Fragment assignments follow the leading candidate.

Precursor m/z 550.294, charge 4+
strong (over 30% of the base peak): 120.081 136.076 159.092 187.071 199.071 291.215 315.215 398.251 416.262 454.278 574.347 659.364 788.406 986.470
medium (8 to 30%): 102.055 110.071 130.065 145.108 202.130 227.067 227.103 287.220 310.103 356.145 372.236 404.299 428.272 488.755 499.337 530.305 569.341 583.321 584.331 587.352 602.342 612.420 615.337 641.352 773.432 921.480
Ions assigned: 102.055: E immonium, 120.081: F immonium, 136.076: Y immonium, 145.108: tag ion, 159.092: W immonium, 291.215: y1+, 356.145: internal-PEE, 454.278: y2+, 569.341: b4-H2O+, 583.321: y3+, 587.352: b4+, 773.432: b5+
Plausible peptides:
- [+144.1021]-EISLWFQPEELVEYK[+144.1021] | 90%
Modified residues: an iTRAQ 4-plex tag on the N-terminus and an iTRAQ 4-plex tag on K15; Molecular formula: C99[13C]6H156N20[15N]2O29; Monoisotopic mass: 2197.1551 Da; Explained intensity: 30%; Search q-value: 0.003; Protein match: Nucleoside diphosphate kinase A (Nme1, P15532); Position in protein: 129-143; Neutral mass: 2197.147 Da

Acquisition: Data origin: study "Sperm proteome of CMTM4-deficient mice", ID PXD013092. Taxon: Mus musculus. Recorded for this sample: material: sperm; itraq mix: Cmtm4 knockout and wild type. The digest was prepared with trypsin. The mass spectrometer used for acquisition was Q Exactive.